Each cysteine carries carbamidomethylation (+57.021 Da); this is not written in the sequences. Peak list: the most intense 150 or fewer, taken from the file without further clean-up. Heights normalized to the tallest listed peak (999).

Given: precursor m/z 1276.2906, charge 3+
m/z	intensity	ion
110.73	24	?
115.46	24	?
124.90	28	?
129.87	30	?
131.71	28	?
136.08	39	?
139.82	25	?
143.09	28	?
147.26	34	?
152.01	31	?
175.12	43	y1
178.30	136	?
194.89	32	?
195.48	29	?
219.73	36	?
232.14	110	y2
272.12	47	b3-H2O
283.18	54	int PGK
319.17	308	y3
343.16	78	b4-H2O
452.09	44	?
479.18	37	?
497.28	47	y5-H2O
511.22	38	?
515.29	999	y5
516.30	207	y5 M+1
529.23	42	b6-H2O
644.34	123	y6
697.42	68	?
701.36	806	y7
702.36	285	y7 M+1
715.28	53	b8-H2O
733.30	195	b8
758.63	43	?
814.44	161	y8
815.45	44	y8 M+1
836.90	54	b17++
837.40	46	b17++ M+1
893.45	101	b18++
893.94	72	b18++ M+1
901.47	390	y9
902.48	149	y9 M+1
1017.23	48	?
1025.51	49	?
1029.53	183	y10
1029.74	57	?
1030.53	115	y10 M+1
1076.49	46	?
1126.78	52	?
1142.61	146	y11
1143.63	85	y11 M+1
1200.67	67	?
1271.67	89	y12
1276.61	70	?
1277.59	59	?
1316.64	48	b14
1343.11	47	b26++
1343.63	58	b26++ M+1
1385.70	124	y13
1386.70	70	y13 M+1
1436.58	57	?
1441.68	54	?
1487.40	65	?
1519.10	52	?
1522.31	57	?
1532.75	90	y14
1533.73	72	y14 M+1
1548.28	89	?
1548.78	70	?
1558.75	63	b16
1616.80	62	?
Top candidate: STTAGEADPGKSLTLENLFGSAFM[Oxidation]NELQSIGEPVSGR - very high, 99%
PTMs: oxidation on M24 | Chemical formula: C163H260N44O60S | Monoisotopic mass: 3825.8367 Da | Error: +3.5 ppm | Backbone bonds with an ion: 18 of 36 | Precursor neutral mass: 3825.850 Da

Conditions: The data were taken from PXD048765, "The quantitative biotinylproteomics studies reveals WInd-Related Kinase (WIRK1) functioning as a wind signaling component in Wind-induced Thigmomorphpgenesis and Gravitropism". The biological source of the sample is Arabidopsis thaliana. Arabidopsis transgenic plants expressing TurboID alone or fused to MKK1 or MKK2 were grown with biotin and estradiol, given a short wind treatment, and analysed by proximity-labeling biotinylproteomics with 15N/14N metabolic labeling. The aim was to find proteins near MKK1 and MKK2 in wind force signaling. The sample: material: aerial parts; treatment: wind 4 m/s for 5 min; genotype: MKK2-TurboID transgenic. The mass spectrometer used for acquisition was Orbitrap Fusion Lumos.